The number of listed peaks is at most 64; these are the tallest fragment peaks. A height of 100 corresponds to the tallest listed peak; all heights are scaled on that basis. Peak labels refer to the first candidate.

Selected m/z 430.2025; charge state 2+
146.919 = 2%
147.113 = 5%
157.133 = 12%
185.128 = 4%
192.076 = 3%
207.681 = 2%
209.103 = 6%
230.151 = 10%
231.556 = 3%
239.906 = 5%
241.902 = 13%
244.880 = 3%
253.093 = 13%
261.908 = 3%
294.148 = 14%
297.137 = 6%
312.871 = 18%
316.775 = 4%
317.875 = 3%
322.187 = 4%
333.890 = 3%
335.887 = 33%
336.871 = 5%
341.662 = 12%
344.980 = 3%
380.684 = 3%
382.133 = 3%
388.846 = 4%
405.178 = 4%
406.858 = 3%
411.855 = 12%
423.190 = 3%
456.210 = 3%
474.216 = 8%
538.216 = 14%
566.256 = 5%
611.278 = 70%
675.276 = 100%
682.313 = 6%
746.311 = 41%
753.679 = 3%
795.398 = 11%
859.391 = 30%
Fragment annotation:
m/z 147.113: y_1
m/z 157.133: a_2
m/z 185.128: b_2
m/z 209.103: internal AH
m/z 230.151: y_2-CH4SO
m/z 253.093: internal HD
m/z 294.148: y_2
m/z 322.187: b_3
m/z 382.133: internal HDE
m/z 405.178: y_3-H2O
m/z 423.190: y_3
m/z 474.216: y_4-CH4SO
m/z 538.216: y_4
m/z 566.256: b_5
m/z 611.278: y_5-CH4SO
m/z 675.276: y_5
m/z 682.313: y_6-CH4SO
m/z 746.311: y_6
m/z 859.391: prec
Assignment: LAHDEM(+15.99)K, confident
Mods: oxidation on M6 | Elemental formula: C35H58N10O13S | Bonds covered: 6 of 6 | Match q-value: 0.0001 | Species: Homo sapiens | Cleavage: one end was not made by the enzyme | Residues the ladder does not order: none

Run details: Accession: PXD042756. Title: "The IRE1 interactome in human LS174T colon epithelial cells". Species of origin: Homo sapiens. Experimental condition: strain: LS174T; material: colon epithelial cell line. Proteins were subjected to digestion with trypsin. Instrument | Q Exactive. Note that fragments of known charge are reported as if singly charged.